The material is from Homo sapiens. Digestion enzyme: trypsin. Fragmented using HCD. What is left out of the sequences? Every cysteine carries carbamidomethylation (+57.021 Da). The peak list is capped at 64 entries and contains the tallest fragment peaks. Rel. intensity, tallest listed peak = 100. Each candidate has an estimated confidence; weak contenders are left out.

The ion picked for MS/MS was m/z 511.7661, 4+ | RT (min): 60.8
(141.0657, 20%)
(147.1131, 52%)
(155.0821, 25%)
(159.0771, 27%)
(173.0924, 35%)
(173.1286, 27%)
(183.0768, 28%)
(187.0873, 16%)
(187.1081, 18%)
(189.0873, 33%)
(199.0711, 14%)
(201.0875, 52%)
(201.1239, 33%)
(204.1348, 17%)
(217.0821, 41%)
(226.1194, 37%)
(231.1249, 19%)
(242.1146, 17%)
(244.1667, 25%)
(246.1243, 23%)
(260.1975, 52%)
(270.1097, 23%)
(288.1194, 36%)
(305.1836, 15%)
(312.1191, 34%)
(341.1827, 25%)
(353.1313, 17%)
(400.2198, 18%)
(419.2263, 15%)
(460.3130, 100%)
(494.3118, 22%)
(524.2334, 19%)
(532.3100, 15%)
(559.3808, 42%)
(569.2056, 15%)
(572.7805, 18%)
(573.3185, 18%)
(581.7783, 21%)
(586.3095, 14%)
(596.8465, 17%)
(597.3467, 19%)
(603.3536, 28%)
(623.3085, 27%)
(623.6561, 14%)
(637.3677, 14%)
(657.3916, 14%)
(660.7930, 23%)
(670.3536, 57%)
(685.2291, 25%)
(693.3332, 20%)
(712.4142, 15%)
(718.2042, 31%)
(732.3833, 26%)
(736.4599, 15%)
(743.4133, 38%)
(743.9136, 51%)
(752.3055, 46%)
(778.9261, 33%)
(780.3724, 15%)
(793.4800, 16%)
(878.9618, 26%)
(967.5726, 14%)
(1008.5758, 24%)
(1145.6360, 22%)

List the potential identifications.
ASEAEAPDKHGSASFVSLLK (prob. 0.99)

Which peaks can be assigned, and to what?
{"y1": 147.1131, "y2": 260.1975, "y4": 460.3130, "y5": 559.3808, "y7": 793.4800, "y10": 1008.5758, "y11": 1145.6360, "y11²⁺": 573.3185, "y12²⁺": 637.3677, "y14²⁺": 743.4133, "y15²⁺": 778.9261, "y17²⁺": 878.9618, "y17³⁺": 586.3095, "b2": 159.0771, "b3": 288.1194, "b2-H2O": 141.0657, "b3-H2O": 270.1097, "b14-H2O²⁺": 660.7930, "PDK internal": 341.1827, "y14²⁺ isotope": 743.9136}

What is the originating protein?
CDKN2A-interacting protein (CDKN2AIP, Q9NXV6), residues 230 to 249.